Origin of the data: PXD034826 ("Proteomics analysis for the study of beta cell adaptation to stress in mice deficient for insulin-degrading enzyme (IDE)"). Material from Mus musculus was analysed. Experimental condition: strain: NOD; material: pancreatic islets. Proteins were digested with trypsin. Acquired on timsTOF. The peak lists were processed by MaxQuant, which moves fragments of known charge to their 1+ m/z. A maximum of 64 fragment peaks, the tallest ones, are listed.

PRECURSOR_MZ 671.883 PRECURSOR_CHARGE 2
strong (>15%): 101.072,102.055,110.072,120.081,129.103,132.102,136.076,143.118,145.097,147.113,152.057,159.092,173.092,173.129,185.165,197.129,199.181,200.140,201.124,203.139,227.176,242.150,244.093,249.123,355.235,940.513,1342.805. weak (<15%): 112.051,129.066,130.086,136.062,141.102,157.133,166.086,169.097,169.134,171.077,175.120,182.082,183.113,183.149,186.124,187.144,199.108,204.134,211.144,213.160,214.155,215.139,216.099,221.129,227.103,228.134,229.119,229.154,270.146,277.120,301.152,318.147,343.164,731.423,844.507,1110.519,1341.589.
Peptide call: ILQINKDDVTAL - tentative, 55% or anything else - tentative, 45%
Observed mass: 1341.751 Da
Annotated peaks: 199.181 a2, 101.072 imm Q, 227.176 b2, 132.102 y1, 355.235 b3, 203.139 y2, 940.513 b8